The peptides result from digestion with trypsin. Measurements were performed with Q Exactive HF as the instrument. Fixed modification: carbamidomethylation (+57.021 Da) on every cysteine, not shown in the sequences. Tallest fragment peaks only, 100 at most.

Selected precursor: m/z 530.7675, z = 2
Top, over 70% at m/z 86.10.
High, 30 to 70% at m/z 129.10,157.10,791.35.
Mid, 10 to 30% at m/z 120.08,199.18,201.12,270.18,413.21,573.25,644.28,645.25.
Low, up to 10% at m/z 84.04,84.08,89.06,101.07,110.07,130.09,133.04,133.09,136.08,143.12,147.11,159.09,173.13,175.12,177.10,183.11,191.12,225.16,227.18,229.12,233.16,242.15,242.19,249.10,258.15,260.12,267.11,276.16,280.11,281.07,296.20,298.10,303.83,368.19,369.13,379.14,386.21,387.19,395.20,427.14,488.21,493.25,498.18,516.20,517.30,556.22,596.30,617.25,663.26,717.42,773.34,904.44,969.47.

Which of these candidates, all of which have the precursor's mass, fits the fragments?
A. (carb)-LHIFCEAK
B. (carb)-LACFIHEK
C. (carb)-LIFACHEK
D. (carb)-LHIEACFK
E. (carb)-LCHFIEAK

(C)
The b and y ions that match come to 3 for A, 5 for B, 9 for C, 3 for D and 3 for E.

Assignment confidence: very likely
Identified fragments: 147.11 -> y1 | 276.16 -> y2 | 413.21 -> y3 | 573.25 -> y4 | 644.28 -> y5 | 791.35 -> y6 | 904.44 -> y7 | 157.10 -> b1 | 270.18 -> b2 | 130.09 -> y1-NH3 | 258.15 -> y2-H2O | 395.20 -> y3-H2O | 556.22 -> y4-NH3 | 773.34 -> y6-H2O | 129.10 -> a1 | 242.19 -> a2 | 249.10 -> internal HE-H2O | 267.11 -> internal HE | 298.10 -> internal CH | 369.13 -> internal ACH | 379.14 -> internal FAC | 427.14 -> internal CHE | 498.18 -> internal ACHE | 516.20 -> internal FACH | 84.04 -> Imm-E-H2O | 84.08 -> Imm-K-NH3 | 86.10 -> Imm-L/I | 110.07 -> Imm-H | 120.08 -> Imm-F | 133.04 -> Imm-C(cam)